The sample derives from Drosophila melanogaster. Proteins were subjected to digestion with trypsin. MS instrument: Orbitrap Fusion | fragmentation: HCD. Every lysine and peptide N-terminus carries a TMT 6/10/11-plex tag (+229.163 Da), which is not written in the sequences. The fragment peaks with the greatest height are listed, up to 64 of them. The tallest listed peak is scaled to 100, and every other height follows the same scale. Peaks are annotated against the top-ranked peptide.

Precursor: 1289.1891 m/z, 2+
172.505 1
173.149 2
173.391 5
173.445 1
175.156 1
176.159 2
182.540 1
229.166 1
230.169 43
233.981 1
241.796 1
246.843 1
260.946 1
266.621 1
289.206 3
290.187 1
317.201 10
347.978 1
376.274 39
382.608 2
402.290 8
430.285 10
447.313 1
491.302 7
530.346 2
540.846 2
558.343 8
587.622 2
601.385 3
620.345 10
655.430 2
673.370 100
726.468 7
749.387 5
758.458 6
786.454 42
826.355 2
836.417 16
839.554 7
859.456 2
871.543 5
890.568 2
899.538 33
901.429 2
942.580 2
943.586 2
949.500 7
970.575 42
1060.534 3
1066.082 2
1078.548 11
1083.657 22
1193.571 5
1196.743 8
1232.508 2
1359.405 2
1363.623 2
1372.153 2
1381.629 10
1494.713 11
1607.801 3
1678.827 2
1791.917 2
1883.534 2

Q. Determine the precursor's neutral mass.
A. 2576.364 Da [(m/z − 1.00728) × 2].

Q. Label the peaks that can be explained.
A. y1+ 376.274 | y2+ 491.302 | y3+ 620.345 | y4+ 749.387 | y5+ 836.417 | y6+ 949.500 | y7+ 1078.548 | y8+ 1193.571 | y10+ 1381.629 | y11+ 1494.713 | y12+ 1607.801 | y13+ 1678.827 | y14+ 1791.917 | b1+ 317.201 | b2+ 430.285 | b3+ 558.343 | b4+ 673.370 | b5+ 786.454 | b6+ 899.538 | b7+ 970.575 | b8+ 1083.657 | b9+ 1196.743 | y7-H2O+ 1060.534 | y10-H2O+ 1363.623 | a1+ 289.206 | a2+ 402.290 | a3+ 530.346 | a5+ 758.458 | a6+ 871.543 | a7+ 942.580 | intact tag 230.169 | a7+ M+1 943.586

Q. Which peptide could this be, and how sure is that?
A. SLQDIIAILGMDELSEEDK (99%)

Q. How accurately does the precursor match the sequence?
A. The error is -0.9 ppm, given a calculated m/z of 1289.1903.

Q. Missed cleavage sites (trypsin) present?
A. Missed cleavages: none.

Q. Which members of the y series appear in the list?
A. y1, y2, y3, y4, y5, y6, y7, y8, y10, y11, y12, y13 and y14.

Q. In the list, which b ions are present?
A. b1, b2, b3, b4, b5, b6, b7, b8 and b9.